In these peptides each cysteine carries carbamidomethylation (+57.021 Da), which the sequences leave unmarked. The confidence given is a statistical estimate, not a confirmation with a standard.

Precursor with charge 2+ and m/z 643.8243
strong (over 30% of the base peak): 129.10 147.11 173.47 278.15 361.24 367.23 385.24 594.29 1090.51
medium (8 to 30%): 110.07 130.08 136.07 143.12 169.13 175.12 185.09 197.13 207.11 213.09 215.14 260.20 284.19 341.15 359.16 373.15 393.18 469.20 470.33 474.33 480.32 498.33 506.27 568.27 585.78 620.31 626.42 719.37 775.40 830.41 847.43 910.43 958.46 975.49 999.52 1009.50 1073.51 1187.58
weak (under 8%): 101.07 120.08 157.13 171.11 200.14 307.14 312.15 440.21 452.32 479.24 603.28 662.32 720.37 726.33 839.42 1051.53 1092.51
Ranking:
1. VPDQQVNLDMK: 99%
Elemental formula: C54H91N15O19S
Mass error: +0.3 ppm
Explained intensity: 54%
Cleavages seen: 10 of 10
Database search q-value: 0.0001
Residues whose order the peaks leave open: none
Peak labels: {"imm. Q": 101.07, "y1-18": 129.10, "y1-17": 130.08, "y1": 147.11, "a2": 169.13, "internal PD-28": 185.09, "b2": 197.13, "internal PD": 213.09, "y2": 278.15, "b3": 312.15, "internal PDQ": 341.15, "y3": 393.18, "b4": 440.21, "internal PDQQ": 469.20, "y8-18^2+": 479.24, "y4": 506.27, "b5": 568.27, "y10-17^2+": 585.78, "y10^2+": 594.29, "y5-17": 603.28, "y5": 620.31, "y6": 719.37, "y7-17": 830.41, "y7": 847.43, "y8-17": 958.46, "y8": 975.49, "b9": 1009.50, "y9": 1090.51, "y10": 1187.58}

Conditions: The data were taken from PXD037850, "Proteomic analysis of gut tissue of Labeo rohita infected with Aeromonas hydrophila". The origin of the sample is Labeo rohita. Sample details: material: intestine tissue; treatment: vehicle (PBS injection); time: 48 hours post infection. Cleavage enzyme: trypsin. Setup: Orbitrap Fusion, HCD.